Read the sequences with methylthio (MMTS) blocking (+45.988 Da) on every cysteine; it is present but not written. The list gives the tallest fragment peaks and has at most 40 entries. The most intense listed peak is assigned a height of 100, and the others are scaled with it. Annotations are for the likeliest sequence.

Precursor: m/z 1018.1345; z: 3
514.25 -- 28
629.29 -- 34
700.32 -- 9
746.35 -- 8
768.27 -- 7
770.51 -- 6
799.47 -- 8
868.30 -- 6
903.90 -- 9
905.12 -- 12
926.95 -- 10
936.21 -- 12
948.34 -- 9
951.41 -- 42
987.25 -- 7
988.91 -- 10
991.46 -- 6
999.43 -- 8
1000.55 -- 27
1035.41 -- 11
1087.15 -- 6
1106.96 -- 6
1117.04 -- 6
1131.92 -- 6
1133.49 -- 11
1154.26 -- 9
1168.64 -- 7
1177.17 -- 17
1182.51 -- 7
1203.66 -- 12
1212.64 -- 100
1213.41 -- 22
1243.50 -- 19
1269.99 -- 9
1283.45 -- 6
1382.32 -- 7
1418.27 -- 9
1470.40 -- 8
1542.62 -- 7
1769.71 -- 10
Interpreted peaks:
* 514.25 = y5
* 629.29 = y6
* 700.32 = y7
* 799.47 = y8
* 948.34 = y9
* 1035.41 = y10
* 1182.51 = y11
* 1283.45 = y12
* 1154.26 = y22++
* 746.35 = b8
* 1243.50 = b13
* 1769.71 = b18
* 936.21 = b19++
* 1177.17 = b23++
* 1212.64 = b24++
* 926.95 = b19-H2O++
* 1000.55 = b20-H2O++
* 1203.66 = b24-H2O++
* 1269.99 = b25++ or y24++
* 1418.27 = b28++ or y27-H2O++
Rank 1: AGAEQGMTPSDVVQVADITFSCVADPQAAK
Probability: 90%
Mods: only the fixed ones | Chemical formula: C128H206N34O46S3 | Mass error: -5.6 ppm | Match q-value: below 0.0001 | From protein: Cytokine-like nuclear factor N-PAC (BEMITA_LOCUS5251, A0A9P0A9U7) | Residues: 282-311 | Taxon: Bemisia tabaci | Neutral mass: 3051.382 Da | Order taken from the database: A1-T8, P9-V13, Q14-I18, P26-K30

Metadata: Derived from Bemisia tabaci. Cleavage enzyme: trypsin. Instrument = LTQ Orbitrap Velos. Fragment m/z values are accurate only to about 0.5.